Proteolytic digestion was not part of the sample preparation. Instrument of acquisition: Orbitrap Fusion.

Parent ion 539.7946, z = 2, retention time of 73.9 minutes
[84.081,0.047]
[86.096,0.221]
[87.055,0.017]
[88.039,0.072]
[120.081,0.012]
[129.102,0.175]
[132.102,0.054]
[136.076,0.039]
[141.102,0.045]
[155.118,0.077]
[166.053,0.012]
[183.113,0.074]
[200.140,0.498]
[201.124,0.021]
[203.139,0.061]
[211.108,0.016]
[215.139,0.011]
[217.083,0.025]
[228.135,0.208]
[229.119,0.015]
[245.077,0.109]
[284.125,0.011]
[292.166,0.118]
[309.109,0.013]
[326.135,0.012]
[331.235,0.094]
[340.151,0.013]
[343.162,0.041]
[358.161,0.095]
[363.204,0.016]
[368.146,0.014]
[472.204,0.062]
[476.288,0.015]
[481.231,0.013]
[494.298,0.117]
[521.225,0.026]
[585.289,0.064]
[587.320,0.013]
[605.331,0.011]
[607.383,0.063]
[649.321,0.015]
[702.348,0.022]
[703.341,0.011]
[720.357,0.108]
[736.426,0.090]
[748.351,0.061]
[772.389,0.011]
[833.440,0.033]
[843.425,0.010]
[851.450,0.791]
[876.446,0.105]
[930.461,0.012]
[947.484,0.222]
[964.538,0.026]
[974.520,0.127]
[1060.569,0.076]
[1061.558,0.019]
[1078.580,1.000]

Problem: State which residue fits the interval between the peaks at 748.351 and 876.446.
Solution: The separation is 128.095, consistent with lysine (K) at residue mass 128.095.

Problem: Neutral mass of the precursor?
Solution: With 1.00728 as the proton mass, (m/z − 1.00728) × 2 = 1077.575 Da.

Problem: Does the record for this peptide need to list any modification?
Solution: No, there is none to report.

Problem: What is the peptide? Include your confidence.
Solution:
#1 NIDEIYKAL [high, 99%]

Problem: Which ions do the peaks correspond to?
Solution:
- precursor, 1078.580
- y7, 851.450
- a2, 200.140
- b8, 947.484
- immonium L/I, 86.096
- b2, 228.135
- int YK, 292.166
- y4, 494.298
- int DE, 245.077
- a6, 720.357
- b7, 876.446
- int IDE, 358.161
- y3, 331.235
- y6, 736.426
- immonium D, 88.039
- b5, 585.289
- y5, 607.383
- b4, 472.204
- y2, 203.139
- b6, 748.351
- y1, 132.102
- immonium K-NH3, 84.081
- b3, 343.162
- immonium Y, 136.076
- y7-H2O, 833.440
- int DEIY, 521.225
- y8, 964.538
- int DE-CO, 217.083
- int ID-CO, 201.124
- a1, 87.055
- int YKA, 363.204
- b2-NH3, 211.108
- y4-H2O, 476.288
- int ID, 229.119
- int IDE-H2O, 340.151
- b3-NH3, 326.135
- b8-NH3, 930.461

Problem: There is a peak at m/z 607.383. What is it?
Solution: The signal at m/z 607.383 is annotated y5: the last 5 residues (IYKAL), charge 1+.